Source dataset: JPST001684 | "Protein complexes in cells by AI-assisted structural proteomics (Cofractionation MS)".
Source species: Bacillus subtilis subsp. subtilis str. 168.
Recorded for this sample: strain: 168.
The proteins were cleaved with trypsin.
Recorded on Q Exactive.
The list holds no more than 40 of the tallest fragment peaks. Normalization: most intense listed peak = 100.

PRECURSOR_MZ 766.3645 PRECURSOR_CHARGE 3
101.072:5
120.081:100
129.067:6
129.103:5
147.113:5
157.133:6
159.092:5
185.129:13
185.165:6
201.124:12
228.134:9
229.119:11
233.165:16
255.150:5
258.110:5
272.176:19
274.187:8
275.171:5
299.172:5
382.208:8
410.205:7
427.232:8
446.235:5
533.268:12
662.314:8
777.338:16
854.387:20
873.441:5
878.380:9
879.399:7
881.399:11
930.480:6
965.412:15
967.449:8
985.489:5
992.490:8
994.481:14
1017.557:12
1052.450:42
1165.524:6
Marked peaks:
101.072,imm Q
120.081,imm F
129.103,y1-18
147.113,y1
201.124,a2
229.119,b2
258.110,int EQ
275.171,y2
446.235,y4
533.268,y5
662.314,y6
777.338,y7
854.387,b8-18
878.380,y8
965.412,y9
985.489,b9
1052.450,y10
1165.524,y11
Plausible peptides: {"IDIEQDGTIFISSTDESGNQK": "99%"}
PTMs: none
Chemical formula: C96H153N25O40
Theoretical neutral mass: 2296.0707 Da
Cleavages seen: 12 of 20
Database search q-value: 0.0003
Protein: Polyribonucleotide nucleotidyltransferase (pnp, P50849)
Residues: 588-608
Taxon: Bacillus subtilis
Residues the ladder does not order: I1-D2, I3-I9, G18-N19